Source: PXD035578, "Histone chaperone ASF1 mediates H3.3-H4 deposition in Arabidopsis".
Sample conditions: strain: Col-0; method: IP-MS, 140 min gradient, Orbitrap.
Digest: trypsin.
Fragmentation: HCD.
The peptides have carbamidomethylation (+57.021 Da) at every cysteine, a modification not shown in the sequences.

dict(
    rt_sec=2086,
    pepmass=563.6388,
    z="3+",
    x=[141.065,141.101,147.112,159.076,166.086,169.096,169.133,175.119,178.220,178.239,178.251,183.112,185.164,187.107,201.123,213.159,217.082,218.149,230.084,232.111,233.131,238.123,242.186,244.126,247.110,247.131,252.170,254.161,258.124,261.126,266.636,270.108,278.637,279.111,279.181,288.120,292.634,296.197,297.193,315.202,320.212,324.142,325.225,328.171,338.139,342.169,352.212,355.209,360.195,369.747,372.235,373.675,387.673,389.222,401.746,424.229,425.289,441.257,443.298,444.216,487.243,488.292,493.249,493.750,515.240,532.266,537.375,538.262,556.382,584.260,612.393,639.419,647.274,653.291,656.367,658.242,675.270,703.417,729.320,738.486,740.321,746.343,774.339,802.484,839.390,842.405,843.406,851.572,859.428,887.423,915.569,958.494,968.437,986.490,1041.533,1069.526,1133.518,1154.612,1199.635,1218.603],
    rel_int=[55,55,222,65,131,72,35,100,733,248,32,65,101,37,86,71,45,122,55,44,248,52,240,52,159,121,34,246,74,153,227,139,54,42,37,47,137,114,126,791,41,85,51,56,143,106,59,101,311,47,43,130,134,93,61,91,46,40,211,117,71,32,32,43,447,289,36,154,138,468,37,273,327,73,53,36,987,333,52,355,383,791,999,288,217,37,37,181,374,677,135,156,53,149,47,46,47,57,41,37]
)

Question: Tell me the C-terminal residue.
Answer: That is lysine (K).

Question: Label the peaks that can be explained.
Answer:
| m/z | ion |
|---|---|
| 147.112 | y1 |
| 218.149 | y2 |
| 315.202 | y3 |
| 443.298 | y4 |
| 556.382 | y5 |
| 703.417 | y6 |
| 352.212 | y6^2 |
| 802.484 | y7 |
| 401.746 | y7^2 |
| 915.569 | y8 |
| 254.161 | b2 |
| 355.209 | b3 |
| 515.240 | b4 |
| 258.124 | b4^2 |
| 675.270 | b5 |
| 338.139 | b5^2 |
| 774.339 | b6 |
| 387.673 | b6^2 |
| 887.423 | b7 |
| 444.216 | b7^2 |
| 986.490 | b8 |
| 493.750 | b8^2 |
| 1133.518 | b9 |
| 201.123 | y2-NH3 |
| 297.193 | y3-H2O |
| 425.289 | y4-H2O |
| 639.419 | y6-CH4SO |
| 320.212 | y6-CH4SO^2 |
| 738.486 | y7-CH4SO |
| 369.747 | y7-CH4SO^2 |
| 851.572 | y8-CH4SO |
| 658.242 | b5-NH3 |
| 1069.526 | b9-CH4SO |
| 487.243 | a4 |
| 647.274 | a5 |
| 746.343 | a6 |
| 859.428 | a7 |
| 958.494 | a8 |
| 141.101 | PA-CO internal |
| 169.096 | PA internal |
| 185.164 | VL-CO internal |
| 213.159 | VL internal |
| 233.131 | M[Oxidation]L-CO internal |
| 242.186 | LK internal |
| 247.110 | VM[Oxidation] internal |
| 261.126 | M[Oxidation]L internal |
| 360.195 | LVM[Oxidation] internal |
| 389.222 | M[Oxidation]LK internal |
| 488.292 | VM[Oxidation]LK internal |

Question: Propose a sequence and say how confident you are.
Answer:
1. RPTCCVLVM[Oxidation]LKPAK (0.99)